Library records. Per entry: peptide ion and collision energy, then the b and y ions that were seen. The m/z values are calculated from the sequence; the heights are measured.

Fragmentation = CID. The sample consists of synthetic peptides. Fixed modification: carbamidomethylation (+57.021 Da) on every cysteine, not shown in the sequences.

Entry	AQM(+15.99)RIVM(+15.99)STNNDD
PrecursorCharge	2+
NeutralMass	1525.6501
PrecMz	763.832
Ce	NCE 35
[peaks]
715.39/999 b_6
862.43/819 b_7
697.31/589 b_12++
812.27/549 y_7
665.24/480 y_6
1050.51/440 b_9
639.80/380 b_11++
616.32/250 b_5
1164.55/210 b_10
949.46/200 b_8
911.34/180 y_8
477.16/160 y_4
578.21/130 y_5
363.11/70 y_3
503.24/70 b_4
664.28/70 y_11++
582.78/60 b_10++
1024.43/50 y_9
1180.53/40 y_10
1327.56/40 y_11
728.31/30 y_12++
590.77/10 y_10++
END

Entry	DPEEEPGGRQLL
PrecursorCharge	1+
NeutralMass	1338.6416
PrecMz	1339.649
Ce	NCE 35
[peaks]
1224.62/999 y_11
740.44/120 y_7
998.53/70 y_9
869.48/50 y_8
1127.57/50 y_10
END

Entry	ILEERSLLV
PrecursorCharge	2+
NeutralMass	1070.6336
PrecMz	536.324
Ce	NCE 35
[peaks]
477.78/999 b_8++
841.48/599 b_7
845.47/460 y_7
421.24/190 b_7++
954.56/190 b_8
231.17/180 y_2
227.18/150 b_2
716.43/80 y_6
423.24/60 y_7++
641.36/50 b_5
728.39/50 b_6
479.78/30 y_8++
958.56/30 y_8
356.22/20 b_3
587.39/20 y_5
431.29/10 y_4
END

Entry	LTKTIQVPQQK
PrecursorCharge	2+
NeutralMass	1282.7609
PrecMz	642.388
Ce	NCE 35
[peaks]
500.28/999 y_4
535.32/639 y_9++
784.49/579 b_7
941.54/480 y_8
840.49/290 y_7
599.35/280 y_5
727.41/270 y_6
585.85/180 y_10++
557.37/130 b_5
685.42/120 b_6
444.28/110 b_4
343.23/80 b_3
1069.64/60 y_9
1137.66/60 b_10
1009.60/50 b_9
275.17/40 y_2
569.33/20 b_10++
881.55/20 b_8
403.23/10 y_3
471.27/10 y_8++
END

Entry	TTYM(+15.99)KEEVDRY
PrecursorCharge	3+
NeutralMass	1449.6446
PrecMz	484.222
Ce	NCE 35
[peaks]
624.78/999 y_9++
675.31/80 y_10++
203.10/70 b_2
450.19/70 b_7++
543.25/70 y_8++
453.21/50 y_3
552.28/50 y_4
635.29/40 b_10++
469.73/30 y_7++
681.32/30 y_5
385.67/20 b_6++
182.08/10 y_1
338.18/10 y_2
499.73/10 b_8++
END

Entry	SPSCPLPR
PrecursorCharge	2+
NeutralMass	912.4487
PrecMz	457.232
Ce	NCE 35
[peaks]
482.31/999 y_4
413.72/500 y_7++
729.37/330 y_6
432.15/230 b_4
642.34/230 y_5
272.17/140 y_2
185.09/120 b_2
365.19/100 y_6++
385.26/40 y_3
175.12/20 y_1
241.66/20 y_4++
739.34/20 b_7
END

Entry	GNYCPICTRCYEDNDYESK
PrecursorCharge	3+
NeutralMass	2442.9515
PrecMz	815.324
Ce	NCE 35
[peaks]
975.40/999 y_15++
1055.42/300 y_16++
870.35/110 y_7
1136.95/100 y_17++
335.14/50 b_3
495.17/40 b_4
790.32/40 y_12++
739.80/30 y_11++
966.38/30 b_8
705.30/20 b_6
755.32/20 y_6
926.88/20 y_14++
999.39/20 y_8
1105.91/20 b_17++
526.25/10 y_4
END

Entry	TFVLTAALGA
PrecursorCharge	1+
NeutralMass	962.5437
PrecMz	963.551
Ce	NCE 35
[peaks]
817.48/999 b_8
874.50/584 b_9
704.40/358 b_7
633.36/75 b_6
616.37/38 y_7
503.28/19 y_6
END